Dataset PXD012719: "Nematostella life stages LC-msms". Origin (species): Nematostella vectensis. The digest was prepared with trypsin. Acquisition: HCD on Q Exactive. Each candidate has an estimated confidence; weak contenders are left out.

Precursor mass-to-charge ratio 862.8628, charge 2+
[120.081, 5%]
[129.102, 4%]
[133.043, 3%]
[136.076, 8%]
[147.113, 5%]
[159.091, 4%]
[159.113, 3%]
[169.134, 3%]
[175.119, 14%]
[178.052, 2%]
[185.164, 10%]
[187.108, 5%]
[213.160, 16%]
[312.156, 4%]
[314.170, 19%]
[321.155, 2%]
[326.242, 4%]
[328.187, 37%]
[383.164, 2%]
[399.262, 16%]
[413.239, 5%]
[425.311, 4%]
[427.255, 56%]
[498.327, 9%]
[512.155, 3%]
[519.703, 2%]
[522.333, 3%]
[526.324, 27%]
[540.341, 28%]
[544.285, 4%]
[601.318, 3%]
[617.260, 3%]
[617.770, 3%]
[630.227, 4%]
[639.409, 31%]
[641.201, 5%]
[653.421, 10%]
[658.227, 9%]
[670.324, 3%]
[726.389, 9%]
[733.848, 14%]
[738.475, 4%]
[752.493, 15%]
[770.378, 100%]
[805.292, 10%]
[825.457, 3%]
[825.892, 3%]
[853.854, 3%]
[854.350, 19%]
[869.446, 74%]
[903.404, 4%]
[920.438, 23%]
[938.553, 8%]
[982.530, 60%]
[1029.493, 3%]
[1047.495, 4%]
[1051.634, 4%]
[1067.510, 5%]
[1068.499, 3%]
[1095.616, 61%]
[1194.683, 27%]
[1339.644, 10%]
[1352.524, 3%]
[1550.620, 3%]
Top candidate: C(+39.99)DRNEFPGNQWYR [weak, 40%]
Measured neutral mass: 1723.711 Da
Fragment matches: 920.438 is y7 | 854.350 is prec-17(2+) | 175.119 is y1 | 733.848 is y11(2+) | 805.292 is b6 | 658.227 is b5 | 136.076 is imm(Y) | 1067.510 is y8 | 120.081 is imm(F) | 641.201 is b5-17 | 159.091 is imm(W) | 903.404 is y7-17 | 630.227 is a5 | 1550.620 is b12 | 512.155 is b4-17 | 853.854 is prec-18(2+) | 321.155 is y2-17